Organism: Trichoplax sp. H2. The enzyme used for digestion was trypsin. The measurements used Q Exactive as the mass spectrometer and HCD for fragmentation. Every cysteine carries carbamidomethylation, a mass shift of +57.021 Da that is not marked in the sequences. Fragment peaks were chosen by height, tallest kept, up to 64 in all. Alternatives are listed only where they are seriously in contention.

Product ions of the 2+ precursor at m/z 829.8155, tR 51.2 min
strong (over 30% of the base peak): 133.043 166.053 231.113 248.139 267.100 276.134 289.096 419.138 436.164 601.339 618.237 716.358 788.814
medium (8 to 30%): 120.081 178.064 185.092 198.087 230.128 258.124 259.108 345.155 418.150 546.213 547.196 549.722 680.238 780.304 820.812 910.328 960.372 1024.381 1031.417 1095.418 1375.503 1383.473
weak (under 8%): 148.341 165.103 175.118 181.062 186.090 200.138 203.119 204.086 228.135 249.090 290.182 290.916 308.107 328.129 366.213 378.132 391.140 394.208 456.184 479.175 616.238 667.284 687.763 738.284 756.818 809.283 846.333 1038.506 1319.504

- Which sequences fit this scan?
  * QFCQANTEHM[Oxidation]ETM[Oxidation] (0.99)

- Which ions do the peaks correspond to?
  120.081  immonium F
133.043  immonium C(cam)
166.053  y1
248.139  a2
249.090  y2-H2O
258.124  b2-H2O
259.108  b2-NH3
267.100  y2
276.134  b2
289.096  CQ internal
308.107  FC internal
378.132  y3-H2O
418.150  b3-H2O
419.138  b3-NH3
436.164  b3
546.213  b4-H2O
547.196  b4-NH3
549.722  b9-H2O(2+)
616.238  y5-CH4SO
618.237  b5-NH3
680.238  y5
687.763  b11-H2O(2+)
738.284  b12-H2O(2+)
809.283  y6
820.812  precursor-H2O(2+)
846.333  y7-CH4SO
910.328  y7
960.372  y8-CH4SO
1024.381  y8
1095.418  y9
1319.504  y11-CH4SO
1375.503  b11-NH3
1383.473  y11

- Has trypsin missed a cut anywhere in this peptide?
  There are none.

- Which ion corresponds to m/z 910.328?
  m/z 910.328 is due to y7, that is, the last 7 residues (TEHMETM), charge 1+.

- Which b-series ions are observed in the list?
  b2 and b3.